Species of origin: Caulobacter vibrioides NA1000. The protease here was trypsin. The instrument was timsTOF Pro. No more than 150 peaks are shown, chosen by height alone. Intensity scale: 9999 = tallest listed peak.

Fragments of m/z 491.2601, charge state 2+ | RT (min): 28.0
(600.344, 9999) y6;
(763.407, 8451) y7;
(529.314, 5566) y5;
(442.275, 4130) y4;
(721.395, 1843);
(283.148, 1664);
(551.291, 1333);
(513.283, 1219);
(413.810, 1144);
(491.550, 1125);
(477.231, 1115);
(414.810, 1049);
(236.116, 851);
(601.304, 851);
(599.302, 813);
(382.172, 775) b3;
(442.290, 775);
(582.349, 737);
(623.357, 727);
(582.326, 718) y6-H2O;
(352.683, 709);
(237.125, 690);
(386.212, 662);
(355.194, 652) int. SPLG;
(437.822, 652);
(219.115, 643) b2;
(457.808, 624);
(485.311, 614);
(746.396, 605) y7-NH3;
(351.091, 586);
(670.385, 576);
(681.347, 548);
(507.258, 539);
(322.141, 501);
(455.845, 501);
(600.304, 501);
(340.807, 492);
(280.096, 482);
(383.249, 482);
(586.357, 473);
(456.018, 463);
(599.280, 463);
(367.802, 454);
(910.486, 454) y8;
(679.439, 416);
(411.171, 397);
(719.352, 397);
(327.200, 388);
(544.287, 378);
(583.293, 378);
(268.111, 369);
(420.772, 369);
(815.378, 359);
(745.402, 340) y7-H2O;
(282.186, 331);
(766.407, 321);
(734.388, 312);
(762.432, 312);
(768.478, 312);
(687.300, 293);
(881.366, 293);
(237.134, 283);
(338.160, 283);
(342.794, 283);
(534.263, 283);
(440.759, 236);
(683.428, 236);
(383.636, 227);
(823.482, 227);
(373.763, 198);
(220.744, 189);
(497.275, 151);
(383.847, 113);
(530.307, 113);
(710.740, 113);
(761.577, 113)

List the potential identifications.
AFYASPLGR
Conf.: 99%

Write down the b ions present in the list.
b2 and b3.

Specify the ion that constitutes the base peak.
At m/z 600.344: y6, corresponding to the last 6 residues (ASPLGR), charge 1+.

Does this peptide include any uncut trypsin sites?
No, none.

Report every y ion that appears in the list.
y4, y5, y6, y7 and y8.